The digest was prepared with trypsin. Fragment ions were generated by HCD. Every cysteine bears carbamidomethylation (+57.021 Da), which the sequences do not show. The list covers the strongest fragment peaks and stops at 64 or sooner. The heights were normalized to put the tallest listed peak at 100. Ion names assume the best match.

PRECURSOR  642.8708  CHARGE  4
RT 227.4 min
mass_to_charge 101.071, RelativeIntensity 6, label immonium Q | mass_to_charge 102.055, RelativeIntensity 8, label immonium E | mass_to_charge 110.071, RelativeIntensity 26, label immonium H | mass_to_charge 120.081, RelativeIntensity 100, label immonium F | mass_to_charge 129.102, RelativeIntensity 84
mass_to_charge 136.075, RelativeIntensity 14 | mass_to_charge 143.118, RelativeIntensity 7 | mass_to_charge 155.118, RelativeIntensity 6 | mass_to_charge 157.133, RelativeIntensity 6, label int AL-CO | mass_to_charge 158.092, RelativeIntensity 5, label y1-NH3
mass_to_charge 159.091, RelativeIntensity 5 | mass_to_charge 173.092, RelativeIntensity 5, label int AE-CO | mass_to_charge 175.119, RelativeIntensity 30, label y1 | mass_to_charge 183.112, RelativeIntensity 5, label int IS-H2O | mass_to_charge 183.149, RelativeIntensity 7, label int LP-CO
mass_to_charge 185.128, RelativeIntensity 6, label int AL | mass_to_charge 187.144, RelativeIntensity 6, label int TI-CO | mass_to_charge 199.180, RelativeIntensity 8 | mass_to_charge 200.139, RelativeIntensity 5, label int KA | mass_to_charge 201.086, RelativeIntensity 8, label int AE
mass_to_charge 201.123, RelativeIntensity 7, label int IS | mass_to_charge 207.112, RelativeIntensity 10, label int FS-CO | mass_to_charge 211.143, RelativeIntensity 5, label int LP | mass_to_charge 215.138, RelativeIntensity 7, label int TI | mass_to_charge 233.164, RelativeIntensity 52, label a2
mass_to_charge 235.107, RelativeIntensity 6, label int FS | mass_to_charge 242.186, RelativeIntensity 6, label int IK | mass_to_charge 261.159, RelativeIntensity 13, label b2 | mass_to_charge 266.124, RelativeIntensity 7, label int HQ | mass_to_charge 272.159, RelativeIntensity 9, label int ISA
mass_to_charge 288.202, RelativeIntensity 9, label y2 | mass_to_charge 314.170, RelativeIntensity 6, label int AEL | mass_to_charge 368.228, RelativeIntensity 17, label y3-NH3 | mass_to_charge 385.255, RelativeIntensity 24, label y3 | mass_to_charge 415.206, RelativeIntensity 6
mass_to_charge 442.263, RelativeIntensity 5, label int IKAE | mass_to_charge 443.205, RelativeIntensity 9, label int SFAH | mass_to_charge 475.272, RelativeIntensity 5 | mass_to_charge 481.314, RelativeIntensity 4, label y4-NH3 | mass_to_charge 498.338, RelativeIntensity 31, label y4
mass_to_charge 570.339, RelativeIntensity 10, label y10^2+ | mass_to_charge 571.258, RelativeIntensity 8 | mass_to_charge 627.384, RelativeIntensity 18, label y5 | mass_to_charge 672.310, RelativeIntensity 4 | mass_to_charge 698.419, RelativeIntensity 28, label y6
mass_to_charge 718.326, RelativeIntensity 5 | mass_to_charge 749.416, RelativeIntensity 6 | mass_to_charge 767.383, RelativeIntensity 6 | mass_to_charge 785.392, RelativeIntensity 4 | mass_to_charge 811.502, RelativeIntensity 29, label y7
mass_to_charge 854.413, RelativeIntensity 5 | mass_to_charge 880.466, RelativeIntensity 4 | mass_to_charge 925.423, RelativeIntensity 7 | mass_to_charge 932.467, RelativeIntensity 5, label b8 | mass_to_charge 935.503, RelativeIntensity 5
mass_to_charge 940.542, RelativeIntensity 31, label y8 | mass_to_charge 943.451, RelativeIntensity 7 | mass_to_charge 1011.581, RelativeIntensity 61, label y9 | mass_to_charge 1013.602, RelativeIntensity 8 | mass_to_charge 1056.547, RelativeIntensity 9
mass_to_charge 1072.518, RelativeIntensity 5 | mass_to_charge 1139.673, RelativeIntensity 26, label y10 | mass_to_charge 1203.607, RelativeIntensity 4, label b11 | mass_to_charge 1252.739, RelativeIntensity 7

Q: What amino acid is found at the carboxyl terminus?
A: Arginine (R).

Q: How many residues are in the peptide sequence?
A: Number of residues: 23.

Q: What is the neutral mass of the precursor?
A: It comes to 2567.454 Da, via (m/z − 1.00728) × 4.

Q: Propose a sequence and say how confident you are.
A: IFSFAHQTISALIKAELAELPLR - 0.99

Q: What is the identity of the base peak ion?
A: For m/z 120.081, the assignment is immonium F: the immonium ion of phenylalanine.

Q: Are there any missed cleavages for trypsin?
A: Missed cleavage count: 1; located after K14.